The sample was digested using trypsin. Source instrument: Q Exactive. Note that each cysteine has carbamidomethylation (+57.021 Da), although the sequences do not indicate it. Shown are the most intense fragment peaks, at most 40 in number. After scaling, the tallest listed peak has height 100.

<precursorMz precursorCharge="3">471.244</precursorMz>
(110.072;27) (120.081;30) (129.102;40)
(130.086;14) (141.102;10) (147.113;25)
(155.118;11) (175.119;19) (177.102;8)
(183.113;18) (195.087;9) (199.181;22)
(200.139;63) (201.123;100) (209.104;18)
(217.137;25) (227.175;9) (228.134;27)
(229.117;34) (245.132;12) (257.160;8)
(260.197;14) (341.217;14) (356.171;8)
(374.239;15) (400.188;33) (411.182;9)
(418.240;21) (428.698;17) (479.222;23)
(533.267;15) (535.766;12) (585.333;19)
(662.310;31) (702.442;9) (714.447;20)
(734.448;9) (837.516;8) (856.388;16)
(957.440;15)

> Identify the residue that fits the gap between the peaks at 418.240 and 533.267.
Gap 115.027: aspartate (D), residue mass 115.027.

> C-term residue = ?
R = arginine.

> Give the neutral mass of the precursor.
1410.710 Da, found by subtracting 1.00728 from the m/z and multiplying the difference by 3.

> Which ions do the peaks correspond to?
imm H (110.072), y1 (175.119), int. GH (195.087), int. LL-CO (199.181), a2 (201.123), int. LL (227.175), b2 (229.117), y2-NH3 (257.160), y7++ (400.188), y4 (418.240), y8++ (428.698), y9++ (479.222), y5 (533.267), y10++ (535.766), y6 (662.310), y8 (856.388), y9 (957.440)

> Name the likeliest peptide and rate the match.
DLLLTGHEDGSVR
Reliability: 0.99
Next best: none

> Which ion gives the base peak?
m/z 201.123 is a2: the first 2 residues (DL), charge 1+, minus CO.